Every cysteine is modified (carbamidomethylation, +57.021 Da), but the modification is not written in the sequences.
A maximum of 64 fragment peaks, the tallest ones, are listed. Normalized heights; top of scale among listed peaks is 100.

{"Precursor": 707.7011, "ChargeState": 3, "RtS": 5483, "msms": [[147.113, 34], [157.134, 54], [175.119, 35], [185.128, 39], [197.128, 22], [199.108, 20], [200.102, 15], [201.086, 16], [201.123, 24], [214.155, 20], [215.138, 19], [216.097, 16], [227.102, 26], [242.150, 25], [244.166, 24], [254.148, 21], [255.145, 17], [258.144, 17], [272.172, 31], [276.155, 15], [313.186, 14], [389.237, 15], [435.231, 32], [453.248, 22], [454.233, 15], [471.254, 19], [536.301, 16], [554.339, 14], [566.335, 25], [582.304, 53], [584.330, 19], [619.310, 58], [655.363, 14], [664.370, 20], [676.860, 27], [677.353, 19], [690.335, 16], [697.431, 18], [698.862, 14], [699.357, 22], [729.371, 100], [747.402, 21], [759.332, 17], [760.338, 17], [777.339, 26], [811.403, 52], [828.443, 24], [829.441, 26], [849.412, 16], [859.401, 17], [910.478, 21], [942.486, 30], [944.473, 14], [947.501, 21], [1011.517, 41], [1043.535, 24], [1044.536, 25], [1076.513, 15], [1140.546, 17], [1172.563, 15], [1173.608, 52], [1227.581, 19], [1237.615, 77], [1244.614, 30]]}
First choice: ALQGTIAQTPETVM[Oxidation]QFLEK
Assignment confidence: secure
Competing matches: none
Mods: oxidation on M14; Chemical formula: C93H153N23O31S; Calculated monoisotopic mass: 2120.0824 Da; Mass error: -0.4 ppm; Bond coverage: 14 of 18; Organism: Mus musculus; Order not fixed by the main ion series: A1-L2, G4-T5, A7-T9
Peak identities: y10 = 1237.615 | y10 2+ = 619.310 | a2 = 157.134 | y6 = 811.403 | y10-CH4SO = 1173.608 | y8 = 1011.517 | b2 = 185.128 | y1 = 147.113 | b6-H2O = 566.335 | b5-H2O = 453.248 | y7 = 910.478 | y6-CH4SO = 747.402 | y5 = 664.370 | b5 = 471.254 | b6 = 584.330 | y2-H2O = 258.144 | y9 = 1140.546 | y4 = 536.301 | y2 = 276.155 | b5-NH3 = 454.233 | y3 = 389.237 | b3 = 313.186

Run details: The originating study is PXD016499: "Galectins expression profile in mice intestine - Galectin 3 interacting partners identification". Organism(s): Mus musculus. Proteins were subjected to digestion with trypsin. Fragmentation mode: HCD.